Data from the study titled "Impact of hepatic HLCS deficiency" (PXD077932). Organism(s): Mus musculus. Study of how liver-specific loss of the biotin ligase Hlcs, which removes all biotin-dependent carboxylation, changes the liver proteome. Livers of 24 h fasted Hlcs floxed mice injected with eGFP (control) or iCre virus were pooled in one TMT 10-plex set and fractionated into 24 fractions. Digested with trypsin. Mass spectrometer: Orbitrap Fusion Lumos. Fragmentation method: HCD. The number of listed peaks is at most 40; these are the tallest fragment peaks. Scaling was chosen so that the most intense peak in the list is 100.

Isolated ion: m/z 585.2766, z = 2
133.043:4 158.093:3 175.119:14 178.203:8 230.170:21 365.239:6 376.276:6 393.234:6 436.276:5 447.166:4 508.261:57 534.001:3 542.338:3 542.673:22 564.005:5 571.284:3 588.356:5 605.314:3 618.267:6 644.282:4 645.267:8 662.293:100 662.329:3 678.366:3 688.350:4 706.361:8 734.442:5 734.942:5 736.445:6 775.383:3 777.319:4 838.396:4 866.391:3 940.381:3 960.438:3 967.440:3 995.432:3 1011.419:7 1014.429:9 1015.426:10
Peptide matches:
1. (tmt)-YDPTC(cam)ER, 99%
Modified residues: a TMT 6/10/11-plex tag on the N-terminus and carbamidomethylation on C5
Elemental formula: C46[13C]4H77N12[15N]O17S
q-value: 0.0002
Organism: Mus musculus
Neutral mass: 1168.539 Da
What each peak is: y1 at 175.119; y5 at 662.293; y6 at 777.319; b1 at 393.234; b2 at 508.261; b3 at 605.314; b4 at 706.361; b5 at 866.391; b6 at 995.432; y1-NH3 at 158.093; y3-NH3 at 447.166; y5-H2O at 644.282; y5-NH3 at 645.267; b4-H2O at 688.350; a1 at 365.239; a4 at 678.366; a5 at 838.396; a6 at 967.440; C(cam) immonium at 133.043; intact tag at 230.170